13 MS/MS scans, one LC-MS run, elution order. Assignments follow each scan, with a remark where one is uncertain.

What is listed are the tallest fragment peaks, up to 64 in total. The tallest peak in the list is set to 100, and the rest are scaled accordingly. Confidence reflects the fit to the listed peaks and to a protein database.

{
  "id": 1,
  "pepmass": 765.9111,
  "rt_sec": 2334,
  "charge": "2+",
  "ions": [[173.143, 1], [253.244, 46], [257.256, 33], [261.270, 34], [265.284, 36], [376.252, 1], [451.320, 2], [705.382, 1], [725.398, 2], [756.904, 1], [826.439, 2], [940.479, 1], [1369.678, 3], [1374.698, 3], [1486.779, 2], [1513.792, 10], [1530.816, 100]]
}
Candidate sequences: {"[+304.2071]-ANTNTC[+57.0215]NK[+304.2071]": 0.90}
Modifications: a TMTpro tag on the N-terminus, carbamidomethylation on C6 and a TMTpro tag on K8 | Chemical formula: C50[13C]14H109N15[15N]4O21S | Calculated mass: 1529.8117 Da | Precursor error: -2.7 ppm
Assigned peaks:
451.320	y1
725.398	y3
826.439	y4
940.479	y5
376.252	b1
705.382	b4
756.904	prec-H2O^2+
1530.816	prec

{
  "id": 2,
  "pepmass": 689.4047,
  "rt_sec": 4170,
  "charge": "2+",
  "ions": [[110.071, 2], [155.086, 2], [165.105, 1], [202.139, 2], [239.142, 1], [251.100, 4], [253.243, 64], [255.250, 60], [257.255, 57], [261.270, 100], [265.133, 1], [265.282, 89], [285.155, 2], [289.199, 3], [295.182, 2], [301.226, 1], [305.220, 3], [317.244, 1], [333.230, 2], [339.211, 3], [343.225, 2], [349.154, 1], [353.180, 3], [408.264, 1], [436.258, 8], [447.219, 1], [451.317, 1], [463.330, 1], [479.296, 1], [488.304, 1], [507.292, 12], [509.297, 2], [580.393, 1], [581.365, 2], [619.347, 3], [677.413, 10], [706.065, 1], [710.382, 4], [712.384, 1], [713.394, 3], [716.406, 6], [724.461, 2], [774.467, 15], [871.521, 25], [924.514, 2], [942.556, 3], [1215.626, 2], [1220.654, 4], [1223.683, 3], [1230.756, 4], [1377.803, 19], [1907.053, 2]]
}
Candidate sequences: {"[+304.2071]-MAPPPK[+304.2071]E": 0.85}
Modifications: a TMTpro tag on the N-terminus and a TMTpro tag on K6 | Chemical formula: C50[13C]14H106N10[15N]4O16S | Calculated mass: 1376.7983 Da | Precursor error: -2.5 ppm
Assigned peaks:
677.413	y3
774.467	y4
871.521	y5
942.556	y6
436.258	b1
507.292	b2
1230.756	b6
408.264	a1
479.296	a2
1377.803	prec

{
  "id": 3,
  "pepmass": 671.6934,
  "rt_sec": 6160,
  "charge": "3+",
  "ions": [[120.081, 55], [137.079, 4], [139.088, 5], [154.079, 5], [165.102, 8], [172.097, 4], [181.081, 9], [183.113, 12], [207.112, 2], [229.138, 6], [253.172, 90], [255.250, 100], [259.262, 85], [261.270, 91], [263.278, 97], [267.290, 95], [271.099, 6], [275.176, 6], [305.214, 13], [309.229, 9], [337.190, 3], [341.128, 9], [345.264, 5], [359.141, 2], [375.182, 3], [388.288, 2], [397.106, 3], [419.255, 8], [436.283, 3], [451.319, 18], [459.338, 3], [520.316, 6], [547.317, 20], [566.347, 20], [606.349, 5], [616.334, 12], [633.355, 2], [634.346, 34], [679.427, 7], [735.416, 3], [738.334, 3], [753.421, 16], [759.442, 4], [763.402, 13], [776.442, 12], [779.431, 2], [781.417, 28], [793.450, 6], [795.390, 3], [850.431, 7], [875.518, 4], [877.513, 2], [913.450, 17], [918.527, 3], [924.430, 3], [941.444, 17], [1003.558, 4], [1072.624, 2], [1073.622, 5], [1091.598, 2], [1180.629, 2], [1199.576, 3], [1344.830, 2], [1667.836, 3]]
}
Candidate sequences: no confident match

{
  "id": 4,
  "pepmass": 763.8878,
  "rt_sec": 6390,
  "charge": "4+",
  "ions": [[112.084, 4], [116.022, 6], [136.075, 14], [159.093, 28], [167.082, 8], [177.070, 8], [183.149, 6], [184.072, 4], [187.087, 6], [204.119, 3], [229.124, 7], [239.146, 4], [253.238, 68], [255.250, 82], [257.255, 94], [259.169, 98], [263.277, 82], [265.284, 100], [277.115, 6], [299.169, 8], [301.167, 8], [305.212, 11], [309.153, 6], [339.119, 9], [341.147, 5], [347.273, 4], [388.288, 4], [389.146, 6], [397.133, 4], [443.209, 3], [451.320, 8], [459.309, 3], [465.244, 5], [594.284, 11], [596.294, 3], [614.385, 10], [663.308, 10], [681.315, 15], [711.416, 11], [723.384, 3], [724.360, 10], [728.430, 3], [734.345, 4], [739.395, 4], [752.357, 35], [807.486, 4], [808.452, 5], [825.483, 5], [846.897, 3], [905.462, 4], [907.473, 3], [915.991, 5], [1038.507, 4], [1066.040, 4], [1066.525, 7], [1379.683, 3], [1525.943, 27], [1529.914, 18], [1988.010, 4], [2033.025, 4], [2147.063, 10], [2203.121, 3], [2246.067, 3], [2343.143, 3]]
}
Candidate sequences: {"[+304.2071]-C[+57.0215]ESAPGC[+57.0215]GVWQRPLIDN[-17.0265]PNYK[+304.2071]": 0.70}
Assigned peaks:
451.320	y1
614.385	y2
728.430	y3
825.483	y4
915.991	y12^2+
2147.063	y15
465.244	b1
594.284	b2
681.315	b3
752.357	b4
846.897	b12^2+
1066.040	b16^2+
808.452	y4-NH3
905.462	y5-NH3
907.473	y12-NH3^2+
663.308	b3-H2O
734.345	b4-H2O
724.360	a4
136.075	imm(Y)
159.093	imm(W)
305.212	whole tag

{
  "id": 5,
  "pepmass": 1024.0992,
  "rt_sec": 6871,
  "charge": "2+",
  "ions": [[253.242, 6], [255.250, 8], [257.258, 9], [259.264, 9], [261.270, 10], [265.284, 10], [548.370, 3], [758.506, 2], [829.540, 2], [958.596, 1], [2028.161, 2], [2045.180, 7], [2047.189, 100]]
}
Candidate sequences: {"[+304.2071]-SPEGTLTVEAPLPK[+304.2071]": 0.90}
Modifications: a TMTpro tag on the N-terminus and a TMTpro tag on K14 | Chemical formula: C80[13C]14H157N17[15N]4O28 | Calculated mass: 2046.1858 Da | Precursor error: -1.0 ppm
Assigned peaks:
548.370	y2
758.506	y4
829.540	y5
958.596	y6
2047.189	prec

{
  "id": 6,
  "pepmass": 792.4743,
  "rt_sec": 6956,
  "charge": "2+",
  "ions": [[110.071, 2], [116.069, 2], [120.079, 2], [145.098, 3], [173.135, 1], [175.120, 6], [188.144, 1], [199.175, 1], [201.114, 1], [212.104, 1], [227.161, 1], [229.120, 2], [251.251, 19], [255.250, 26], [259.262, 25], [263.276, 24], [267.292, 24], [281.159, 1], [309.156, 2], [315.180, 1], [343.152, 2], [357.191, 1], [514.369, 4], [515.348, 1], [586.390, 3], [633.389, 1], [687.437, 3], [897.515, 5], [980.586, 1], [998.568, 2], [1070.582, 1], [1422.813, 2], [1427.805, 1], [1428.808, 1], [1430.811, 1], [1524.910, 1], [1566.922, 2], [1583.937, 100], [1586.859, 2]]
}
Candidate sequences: {"[+304.2071]-PLATPNGDILIR": 0.85}
Modifications: a TMTpro tag on the N-terminus | Chemical formula: C65[13C]7H123N17[15N]2O20 | Calculated mass: 1582.9367 Da | Precursor error: -1.7 ppm
Assigned peaks:
175.120	y1
514.369	y4
897.515	y8
998.568	y9
515.348	b2
586.390	b3
687.437	b4
1070.582	b8
1583.937	prec

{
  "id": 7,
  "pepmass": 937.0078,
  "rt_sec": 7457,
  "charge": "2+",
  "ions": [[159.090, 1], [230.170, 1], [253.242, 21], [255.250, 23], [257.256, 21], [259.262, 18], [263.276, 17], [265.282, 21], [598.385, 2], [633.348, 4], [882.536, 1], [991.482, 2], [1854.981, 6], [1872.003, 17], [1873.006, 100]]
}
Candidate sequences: {"[+304.2071]-NVDWGDNGLFK[+304.2071]": 0.85}
Modifications: a TMTpro tag on the N-terminus and a TMTpro tag on K11 | Chemical formula: C73[13C]14H131N17[15N]4O24 | Calculated mass: 1872.0027 Da | Precursor error: -0.9 ppm
Assigned peaks:
598.385	y2
882.536	y5
633.348	b3
991.482	b6
1873.006	prec
159.090	imm(W)

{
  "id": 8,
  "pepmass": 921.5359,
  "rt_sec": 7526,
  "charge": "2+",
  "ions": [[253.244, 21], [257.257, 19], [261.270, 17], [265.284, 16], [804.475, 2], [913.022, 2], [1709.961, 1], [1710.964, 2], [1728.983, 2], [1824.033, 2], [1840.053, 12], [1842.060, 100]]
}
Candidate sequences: {"[+304.2071]-ATVLDLSC[+57.0215]NK[+304.2071]L": 0.60}
Assigned peaks:
804.475	b5
1710.964	b10
913.022	prec-NH3^2+
1842.060	prec

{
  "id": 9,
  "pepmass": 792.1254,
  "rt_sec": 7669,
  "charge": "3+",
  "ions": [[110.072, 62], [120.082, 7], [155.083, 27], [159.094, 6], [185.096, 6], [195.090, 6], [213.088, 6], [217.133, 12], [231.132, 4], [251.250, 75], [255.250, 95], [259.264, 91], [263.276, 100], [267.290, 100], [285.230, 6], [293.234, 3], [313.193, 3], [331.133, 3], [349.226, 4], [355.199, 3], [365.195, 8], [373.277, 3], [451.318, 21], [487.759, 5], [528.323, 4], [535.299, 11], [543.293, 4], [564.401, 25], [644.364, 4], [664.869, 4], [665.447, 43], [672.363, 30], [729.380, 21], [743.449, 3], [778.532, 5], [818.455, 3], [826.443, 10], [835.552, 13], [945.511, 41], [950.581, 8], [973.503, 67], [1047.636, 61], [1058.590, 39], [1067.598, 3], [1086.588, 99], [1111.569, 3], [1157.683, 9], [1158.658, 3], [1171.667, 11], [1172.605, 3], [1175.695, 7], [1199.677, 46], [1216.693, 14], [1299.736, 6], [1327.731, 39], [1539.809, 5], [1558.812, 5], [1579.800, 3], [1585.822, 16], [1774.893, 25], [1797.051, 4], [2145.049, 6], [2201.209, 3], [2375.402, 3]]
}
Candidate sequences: {"[+304.2071]-TEHGPFLIQPDGITLK[+304.2071]": 0.99}
Modifications: a TMTpro tag on the N-terminus and a TMTpro tag on K16 | Chemical formula: C97[13C]14H178N22[15N]4O30 | Calculated mass: 2373.3553 Da | Precursor error: -0.4 ppm
Assigned peaks:
451.318	y1
564.401	y2
665.447	y3
778.532	y4
835.552	y5
950.581	y6
1047.636	y7
1175.695	y8
535.299	b2
672.363	b3
729.380	b4
365.195	b4^2+
826.443	b5
973.503	b6
1086.588	b7
1199.677	b8
1327.731	b9
1539.809	b11
1157.683	y8-H2O
1158.658	y8-NH3
1579.800	b12-NH3
644.364	a3
945.511	a6
1058.590	a7
1299.736	a9
213.088	internal PD
110.072	imm(H)
120.082	imm(F)

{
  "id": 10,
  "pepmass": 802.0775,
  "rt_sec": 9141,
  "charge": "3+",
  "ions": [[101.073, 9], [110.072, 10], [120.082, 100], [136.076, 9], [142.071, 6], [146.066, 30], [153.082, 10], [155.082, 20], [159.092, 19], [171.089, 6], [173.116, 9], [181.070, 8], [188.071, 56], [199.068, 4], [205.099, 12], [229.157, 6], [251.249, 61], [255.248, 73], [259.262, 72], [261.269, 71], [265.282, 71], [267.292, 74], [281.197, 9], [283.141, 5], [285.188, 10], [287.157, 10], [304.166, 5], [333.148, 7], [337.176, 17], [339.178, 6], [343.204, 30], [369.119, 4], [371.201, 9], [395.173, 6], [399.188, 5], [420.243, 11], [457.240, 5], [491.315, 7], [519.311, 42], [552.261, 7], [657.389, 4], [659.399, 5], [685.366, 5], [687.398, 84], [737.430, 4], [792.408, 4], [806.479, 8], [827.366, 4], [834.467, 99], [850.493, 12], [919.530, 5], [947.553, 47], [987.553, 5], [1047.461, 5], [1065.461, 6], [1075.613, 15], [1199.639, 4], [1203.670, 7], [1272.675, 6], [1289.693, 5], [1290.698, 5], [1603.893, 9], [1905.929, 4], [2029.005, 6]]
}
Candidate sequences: {"[+304.2071]-DVPAFLQQSQNSGPGQAAVW": 0.99}
Modifications: a TMTpro tag on the N-terminus | Chemical formula: C101[13C]7H163N27[15N]2O33 | Calculated mass: 2403.2144 Da | Precursor error: -1.5 ppm
Assigned peaks:
205.099	y1
304.166	y2
420.243	b1
519.311	b2
687.398	b4
834.467	b5
947.553	b6
1075.613	b7
1203.670	b8
1290.698	b9
491.315	a2
806.479	a5
283.141	internal PGQ
457.240	internal LQQS
685.366	internal PAFLQQ
120.082	imm(F)
159.092	imm(W)

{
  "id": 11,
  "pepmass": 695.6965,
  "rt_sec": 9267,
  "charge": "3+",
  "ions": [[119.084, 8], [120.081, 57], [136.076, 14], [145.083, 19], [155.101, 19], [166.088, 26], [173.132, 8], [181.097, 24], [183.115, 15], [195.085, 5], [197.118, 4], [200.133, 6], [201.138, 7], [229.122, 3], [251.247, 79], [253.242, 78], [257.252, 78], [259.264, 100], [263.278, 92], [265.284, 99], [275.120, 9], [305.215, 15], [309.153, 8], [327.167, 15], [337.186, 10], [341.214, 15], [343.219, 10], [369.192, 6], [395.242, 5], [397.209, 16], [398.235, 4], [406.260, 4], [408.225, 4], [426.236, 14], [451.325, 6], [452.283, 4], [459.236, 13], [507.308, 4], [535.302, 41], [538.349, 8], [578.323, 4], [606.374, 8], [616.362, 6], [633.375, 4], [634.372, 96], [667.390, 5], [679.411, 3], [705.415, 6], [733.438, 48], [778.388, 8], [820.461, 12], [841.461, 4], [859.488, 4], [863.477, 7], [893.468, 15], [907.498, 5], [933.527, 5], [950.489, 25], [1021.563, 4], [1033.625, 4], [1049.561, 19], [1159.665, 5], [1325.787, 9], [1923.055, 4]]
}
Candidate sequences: {"[+304.2071]-TEVVC[+57.0215]GVPTQVIC[+57.0215]TAF": 0.99}
Modifications: a TMTpro tag on the N-terminus, carbamidomethylation on C5 and carbamidomethylation on C13 | Chemical formula: C85[13C]7H150N20[15N]2O28S2 | Calculated mass: 2084.0607 Da | Precursor error: +3.3 ppm
Assigned peaks:
166.088	y1
406.260	b1
535.302	b2
634.372	b3
733.438	b4
893.468	b5
950.489	b6
1049.561	b7
616.362	b3-H2O
507.308	a2
606.374	a3
1021.563	a7
309.153	internal PTQ-H2O
327.167	internal PTQ
341.214	internal QVI
426.236	internal VPTQ
120.081	imm(F)
305.215	whole tag

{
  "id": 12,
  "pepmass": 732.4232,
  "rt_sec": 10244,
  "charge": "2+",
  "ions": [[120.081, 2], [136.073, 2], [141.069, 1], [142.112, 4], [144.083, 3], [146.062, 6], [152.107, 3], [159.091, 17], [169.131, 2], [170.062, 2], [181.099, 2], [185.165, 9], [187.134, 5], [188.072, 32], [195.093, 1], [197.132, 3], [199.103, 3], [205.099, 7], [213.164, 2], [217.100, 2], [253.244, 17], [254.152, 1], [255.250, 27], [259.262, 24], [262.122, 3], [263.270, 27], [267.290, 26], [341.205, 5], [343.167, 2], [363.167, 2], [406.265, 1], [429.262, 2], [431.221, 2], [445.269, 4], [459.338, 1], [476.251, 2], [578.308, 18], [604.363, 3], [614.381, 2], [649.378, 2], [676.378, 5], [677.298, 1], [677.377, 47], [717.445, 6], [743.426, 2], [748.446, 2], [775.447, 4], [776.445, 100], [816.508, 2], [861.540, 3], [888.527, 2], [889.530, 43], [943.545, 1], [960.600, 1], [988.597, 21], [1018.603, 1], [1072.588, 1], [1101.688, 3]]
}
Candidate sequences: {"[+304.2071]-TGDVVIVLTGW": 0.99}
Modifications: a TMTpro tag on the N-terminus | Chemical formula: C62[13C]7H111N13[15N]2O19 | Calculated mass: 1462.8356 Da | Precursor error: -2.6 ppm
Assigned peaks:
205.099	y1
262.122	y2
363.167	y3
476.251	y4
406.265	b1
578.308	b3
677.377	b4
776.445	b5
889.530	b6
988.597	b7
1101.688	b8
445.269	b2-H2O
861.540	a6
960.600	a7
159.091	imm(W)

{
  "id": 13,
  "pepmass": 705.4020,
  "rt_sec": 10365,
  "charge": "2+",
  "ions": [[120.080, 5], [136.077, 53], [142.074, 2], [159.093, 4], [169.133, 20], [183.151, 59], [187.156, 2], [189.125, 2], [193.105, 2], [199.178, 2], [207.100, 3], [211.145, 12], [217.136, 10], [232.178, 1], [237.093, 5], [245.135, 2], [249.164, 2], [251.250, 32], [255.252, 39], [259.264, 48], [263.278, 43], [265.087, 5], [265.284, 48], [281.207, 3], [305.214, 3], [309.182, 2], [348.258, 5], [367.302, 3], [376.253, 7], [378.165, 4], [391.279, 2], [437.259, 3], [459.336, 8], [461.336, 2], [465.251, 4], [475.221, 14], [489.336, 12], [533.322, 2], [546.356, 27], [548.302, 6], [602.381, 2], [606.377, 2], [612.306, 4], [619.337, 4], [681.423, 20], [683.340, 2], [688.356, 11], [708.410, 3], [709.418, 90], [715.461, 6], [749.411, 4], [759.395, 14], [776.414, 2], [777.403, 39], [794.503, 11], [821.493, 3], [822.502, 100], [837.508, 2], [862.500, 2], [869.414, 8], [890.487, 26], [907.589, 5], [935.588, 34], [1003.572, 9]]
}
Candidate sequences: {"[+304.2071]-AIGYLIPLMD": 0.99}
Modifications: a TMTpro tag on the N-terminus | Chemical formula: C60[13C]7H109N11[15N]2O17S | Calculated mass: 1408.7961 Da | Precursor error: -4.7 ppm
Assigned peaks:
265.087	y2
378.165	y3
475.221	y4
376.253	b1
489.336	b2
546.356	b3
709.418	b4
822.502	b5
935.588	b6
348.258	a1
461.336	a2
681.423	a4
794.503	a5
907.589	a6
136.077	imm(Y)
305.214	whole tag

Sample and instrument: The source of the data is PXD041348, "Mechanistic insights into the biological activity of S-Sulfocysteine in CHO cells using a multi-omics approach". Derived from Cricetulus griseus. Sample details: run type: fraction series; strain: CHO-K1 GS; material: cells; extract: tryptic peptides, high pH reversed-phase fraction; fraction: fraction 3. The protease used was trypsin. Spectra were acquired on timsTOF Pro.